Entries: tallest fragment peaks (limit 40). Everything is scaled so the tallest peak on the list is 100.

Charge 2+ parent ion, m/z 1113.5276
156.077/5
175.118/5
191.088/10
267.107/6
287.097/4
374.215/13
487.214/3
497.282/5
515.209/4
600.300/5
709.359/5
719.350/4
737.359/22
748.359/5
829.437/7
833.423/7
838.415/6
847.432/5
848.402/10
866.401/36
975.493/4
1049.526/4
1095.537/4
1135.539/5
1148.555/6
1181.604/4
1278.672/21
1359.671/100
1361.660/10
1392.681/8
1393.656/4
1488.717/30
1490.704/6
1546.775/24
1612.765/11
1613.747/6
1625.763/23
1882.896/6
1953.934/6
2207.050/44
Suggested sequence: EAAASGLHEPNAMVVSTADAAGR at M+1 (prob. 0.90)
Chemical formula: C91H149N29O34S
Intensity explained: 57%
Bond coverage: 10 of 22
Observed mass: 2225.041 Da (M+1 peak)
Order not shown by the fragments: E1-A3, S5-G6, P10-V14, S16-D19, A20-G22
Fragment assignments: y1 175.118; y4 374.215; y8 748.359; y9 847.432; y14 1359.671; y15 1488.717; y16 1625.763; y19 1882.896; y20 1953.934; b6 487.214; b7 600.300; b8 737.359; b9 866.401; b8-18 719.350; b9-18 848.402; int. HE 267.107

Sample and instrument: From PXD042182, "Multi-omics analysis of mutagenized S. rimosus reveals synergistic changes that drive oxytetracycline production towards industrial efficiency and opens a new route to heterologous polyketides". The specimen is from Streptomyces rimosus subsp. rimosus. The sample: material: cells. The protease used was trypsin. Spectra from Q Exactive HF. Processing: isotope clusters collapsed and converted to charge 1; other peaks left as measured.